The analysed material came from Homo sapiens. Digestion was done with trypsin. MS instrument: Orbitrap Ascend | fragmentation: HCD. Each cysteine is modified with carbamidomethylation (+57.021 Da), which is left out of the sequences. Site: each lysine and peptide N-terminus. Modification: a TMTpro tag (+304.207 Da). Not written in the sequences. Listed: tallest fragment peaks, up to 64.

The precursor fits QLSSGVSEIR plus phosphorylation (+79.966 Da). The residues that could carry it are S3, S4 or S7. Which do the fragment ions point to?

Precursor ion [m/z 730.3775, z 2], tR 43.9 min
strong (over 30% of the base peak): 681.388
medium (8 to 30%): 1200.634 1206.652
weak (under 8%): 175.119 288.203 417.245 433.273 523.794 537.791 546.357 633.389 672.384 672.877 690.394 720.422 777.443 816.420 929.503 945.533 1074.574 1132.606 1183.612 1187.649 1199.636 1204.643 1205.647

The site of modification is S7; the peptide is QLSSGVS[+79.9663]EIR. S7 accounts for b4+ at 720.422 and b5+ at 777.443, which S4 cannot do. Fits S7, not S3: b3+ at 633.389, b4+ at 720.422 and b5+ at 777.443.

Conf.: very high
Peak annotations: 175.12 y1+; 288.20 y2+; 417.25 y3+; 433.27 b1+; 546.36 b2+; 633.39 b3+; 681.39 precursor-H3PO4++; 720.42 b4+; 777.44 b5+; 816.42 y8-H3PO4+; 929.50 y9-H3PO4+; 945.53 b7-H3PO4+; 1074.57 b8-H3PO4+; 1187.65 b9-H3PO4+